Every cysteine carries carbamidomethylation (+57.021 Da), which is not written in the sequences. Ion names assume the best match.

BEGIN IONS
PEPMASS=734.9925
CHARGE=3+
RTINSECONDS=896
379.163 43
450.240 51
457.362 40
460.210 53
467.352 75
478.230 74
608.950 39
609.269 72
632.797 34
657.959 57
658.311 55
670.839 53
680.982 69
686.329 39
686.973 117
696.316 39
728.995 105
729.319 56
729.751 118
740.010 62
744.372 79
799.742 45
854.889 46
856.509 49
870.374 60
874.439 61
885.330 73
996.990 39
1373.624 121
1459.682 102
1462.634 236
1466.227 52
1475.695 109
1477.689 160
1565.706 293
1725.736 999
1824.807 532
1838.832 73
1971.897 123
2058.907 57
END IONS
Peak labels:
1725.74 → y16
1824.81 → y17
1565.71 → y15
1373.62 → y13-H2O
686.97 → y19^3
729.00 → precursor-H2O^3
478.23 → b5
874.44 → y8
2058.91 → y19
657.96 → y18^3
729.32 → precursor-NH3^3
379.16 → b4
Candidate: GSSFVCSSQGTCAPEGKGQMK [90%]
Formula: C88H143N27O33S3
Monoisotopic mass: 2201.9504 Da
Measured neutral mass: 2201.956 Da

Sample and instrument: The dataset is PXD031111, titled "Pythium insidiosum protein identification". Taxon: Pythium sp. PV So7. Experimental condition: strain: Pi-S; material: cell-free culture filtrate; medium: Sabouraud dextrose broth; time: 7 days; treatment: 37 °C (body temperature). Proteolysis: trypsin. Spectra were acquired on Bruker Daltonics micrOTOF series.